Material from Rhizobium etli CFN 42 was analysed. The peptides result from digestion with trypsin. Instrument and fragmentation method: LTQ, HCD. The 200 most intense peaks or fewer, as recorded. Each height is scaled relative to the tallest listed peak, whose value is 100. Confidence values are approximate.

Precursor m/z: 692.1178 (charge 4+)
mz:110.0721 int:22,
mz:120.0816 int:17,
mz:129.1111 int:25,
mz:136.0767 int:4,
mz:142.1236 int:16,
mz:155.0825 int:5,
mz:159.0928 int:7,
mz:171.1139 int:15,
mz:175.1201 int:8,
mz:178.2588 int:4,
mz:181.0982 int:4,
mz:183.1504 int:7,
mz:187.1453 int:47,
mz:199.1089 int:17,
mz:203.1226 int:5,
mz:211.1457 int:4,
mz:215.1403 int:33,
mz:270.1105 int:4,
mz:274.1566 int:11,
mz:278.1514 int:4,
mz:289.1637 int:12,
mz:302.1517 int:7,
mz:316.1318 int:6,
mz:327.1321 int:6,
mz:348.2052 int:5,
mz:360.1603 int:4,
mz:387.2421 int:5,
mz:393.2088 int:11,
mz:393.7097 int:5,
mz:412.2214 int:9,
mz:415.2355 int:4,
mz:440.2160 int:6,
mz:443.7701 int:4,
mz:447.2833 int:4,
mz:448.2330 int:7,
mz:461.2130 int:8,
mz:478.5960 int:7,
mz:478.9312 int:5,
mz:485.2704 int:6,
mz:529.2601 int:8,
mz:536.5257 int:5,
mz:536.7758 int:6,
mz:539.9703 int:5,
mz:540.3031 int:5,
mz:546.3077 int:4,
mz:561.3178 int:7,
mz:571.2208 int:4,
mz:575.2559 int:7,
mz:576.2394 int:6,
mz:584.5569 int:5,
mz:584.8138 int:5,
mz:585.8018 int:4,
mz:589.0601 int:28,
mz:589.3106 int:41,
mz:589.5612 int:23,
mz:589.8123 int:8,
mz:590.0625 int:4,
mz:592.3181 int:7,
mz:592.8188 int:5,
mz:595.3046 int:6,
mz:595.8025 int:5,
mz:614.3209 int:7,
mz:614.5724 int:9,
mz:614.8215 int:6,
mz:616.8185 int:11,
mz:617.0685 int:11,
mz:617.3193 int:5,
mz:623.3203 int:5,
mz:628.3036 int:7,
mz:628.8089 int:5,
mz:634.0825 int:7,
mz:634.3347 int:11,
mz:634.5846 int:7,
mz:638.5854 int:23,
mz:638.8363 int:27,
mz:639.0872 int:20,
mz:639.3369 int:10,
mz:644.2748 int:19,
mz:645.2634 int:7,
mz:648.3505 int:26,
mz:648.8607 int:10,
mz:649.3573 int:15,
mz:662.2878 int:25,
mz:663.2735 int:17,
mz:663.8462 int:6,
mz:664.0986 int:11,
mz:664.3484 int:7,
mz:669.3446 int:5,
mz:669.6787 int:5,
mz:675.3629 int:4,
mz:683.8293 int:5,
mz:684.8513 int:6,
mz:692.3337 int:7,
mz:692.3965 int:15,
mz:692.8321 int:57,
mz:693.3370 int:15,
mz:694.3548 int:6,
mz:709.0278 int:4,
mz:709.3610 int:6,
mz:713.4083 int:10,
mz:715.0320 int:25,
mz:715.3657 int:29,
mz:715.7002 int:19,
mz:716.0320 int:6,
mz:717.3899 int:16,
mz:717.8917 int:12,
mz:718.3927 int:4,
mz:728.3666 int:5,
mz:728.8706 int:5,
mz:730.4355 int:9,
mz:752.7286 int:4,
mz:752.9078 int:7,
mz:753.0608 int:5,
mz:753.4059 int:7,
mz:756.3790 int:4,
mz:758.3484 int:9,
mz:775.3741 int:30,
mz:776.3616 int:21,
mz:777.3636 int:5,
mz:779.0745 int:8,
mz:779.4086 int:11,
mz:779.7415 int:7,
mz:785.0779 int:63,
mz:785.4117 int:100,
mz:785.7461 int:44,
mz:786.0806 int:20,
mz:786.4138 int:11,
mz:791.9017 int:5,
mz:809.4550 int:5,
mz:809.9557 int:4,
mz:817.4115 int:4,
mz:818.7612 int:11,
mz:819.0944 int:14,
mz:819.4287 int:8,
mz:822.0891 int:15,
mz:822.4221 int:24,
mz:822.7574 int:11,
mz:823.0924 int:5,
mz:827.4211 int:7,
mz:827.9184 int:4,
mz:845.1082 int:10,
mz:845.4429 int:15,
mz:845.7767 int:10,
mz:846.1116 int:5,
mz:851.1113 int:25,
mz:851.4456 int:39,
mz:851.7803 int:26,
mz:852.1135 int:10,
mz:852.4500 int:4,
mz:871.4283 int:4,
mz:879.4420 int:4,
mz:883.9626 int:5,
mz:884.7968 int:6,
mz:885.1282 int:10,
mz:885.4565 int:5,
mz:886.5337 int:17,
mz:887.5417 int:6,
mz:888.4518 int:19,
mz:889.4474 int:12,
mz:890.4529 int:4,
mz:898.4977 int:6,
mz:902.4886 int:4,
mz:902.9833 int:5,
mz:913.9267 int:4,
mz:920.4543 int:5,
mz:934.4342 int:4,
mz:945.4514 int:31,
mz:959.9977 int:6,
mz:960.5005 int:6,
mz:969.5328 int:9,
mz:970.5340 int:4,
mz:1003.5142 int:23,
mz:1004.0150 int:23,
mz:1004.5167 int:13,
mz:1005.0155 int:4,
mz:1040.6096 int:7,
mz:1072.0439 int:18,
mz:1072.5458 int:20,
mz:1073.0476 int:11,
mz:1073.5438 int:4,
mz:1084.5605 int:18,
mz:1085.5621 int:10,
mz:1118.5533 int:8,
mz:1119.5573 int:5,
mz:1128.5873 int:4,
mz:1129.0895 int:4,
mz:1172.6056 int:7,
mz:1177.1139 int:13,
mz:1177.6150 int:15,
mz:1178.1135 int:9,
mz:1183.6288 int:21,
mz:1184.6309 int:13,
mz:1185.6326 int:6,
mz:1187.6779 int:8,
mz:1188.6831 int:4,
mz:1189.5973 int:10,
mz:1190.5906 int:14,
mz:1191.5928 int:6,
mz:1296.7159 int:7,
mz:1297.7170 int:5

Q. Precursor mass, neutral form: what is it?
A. 2764.442 Da; that is (m/z − 1.00728) times 4.

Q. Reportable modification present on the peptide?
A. No modification to report.

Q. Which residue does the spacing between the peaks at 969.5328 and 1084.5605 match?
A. A gap of 115.0277 fits aspartate (D), residue mass 115.0269.

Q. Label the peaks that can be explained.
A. 175.1201 [y1], 448.2330 [y3], 561.3178 [y4], 648.3505 [y5], 785.4117 [y6], 393.2088 [y6^2], 898.4977 [y7], 969.5328 [y8], 485.2704 [y8^2], 1084.5605 [y9], 1183.6288 [y10], 592.3181 [y10^2], 1296.7159 [y11], 648.8607 [y11^2], 717.3899 [y12^2], 478.5960 [y12^3], 752.9078 [y13^2], 809.4550 [y14^2], 539.9703 [y14^3], 902.4886 [y16^2], 959.9977 [y17^2], 1003.5142 [y18^2], 669.3446 [y18^3], 1072.0439 [y19^2], 715.0320 [y19^3], 1128.5873 [y20^2], 752.7286 [y20^3], 1177.1139 [y21^2], 785.0779 [y21^3], 818.7612 [y22^3], 614.3209 [y22^4], 851.1113 [y23^3], 638.5854 [y23^4], 884.7968 [y24^3], 663.8462 [y24^4], 215.1403 [b2], 415.2355 [b8-H2O^2], 187.1453 [a2], 171.1139 [internal-TP-CO], 181.0982 [internal-TP-H2O], 183.1504 [internal-PL-CO], 199.1089 [internal-TP], 211.1457 [internal-PL], 348.2052 [internal-PLH], 546.3077 [internal-PTPLH], 110.0721 [H immonium], 159.0928 [W immonium], 393.7097 [y6^2 isotope], 478.9312 [y12^3 isotope], 540.3031 [y14^3 isotope], 592.8188 [y10^2 isotope], 614.5724 [y22^4 isotope], 614.8215 [y22^4 2nd isotope], 638.8363 [y23^4 isotope], 639.0872 [y23^4 2nd isotope], 639.3369 [y23^4 3rd isotope], 649.3573 [y11^2 isotope], 664.0986 [y24^4 isotope], 664.3484 [y24^4 2nd isotope], 669.6787 [y18^3 isotope], 715.3657 [y19^3 isotope], 715.7002 [y19^3 2nd isotope], 716.0320 [y19^3 3rd isotope], 717.8917 [y12^2 isotope], 718.3927 [y12^2 2nd isotope], 753.0608 [y20^3 isotope], 753.4059 [y13^2 isotope], 786.4138 [y6 isotope], 809.9557 [y14^2 isotope], 819.0944 [y22^3 isotope], 819.4287 [y22^3 2nd isotope], 851.4456 [y23^3 isotope], 851.7803 [y23^3 2nd isotope], 852.1135 [y23^3 3rd isotope], 885.1282 [y24^3 isotope], 885.4565 [y24^3 2nd isotope], 902.9833 [y16^2 isotope], 960.5005 [y17^2 isotope], 970.5340 [y8 isotope], 1004.0150 [y18^2 isotope], 1004.5167 [y18^2 2nd isotope], 1005.0155 [y18^2 3rd isotope], 1072.5458 [y19^2 isotope], 1073.0476 [y19^2 2nd isotope], 1073.5438 [y19^2 3rd isotope], 1085.5621 [y9 isotope], 1129.0895 [y20^2 isotope], 1177.6150 [y21^2 isotope], 1178.1135 [y21^2 2nd isotope], 1184.6309 [y10 isotope], 1185.6326 [y10 2nd isotope], 1297.7170 [y11 isotope]

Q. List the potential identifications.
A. ITPTPLHSDADIAHLVDALHSLWSR
Confidence in the match: 0.99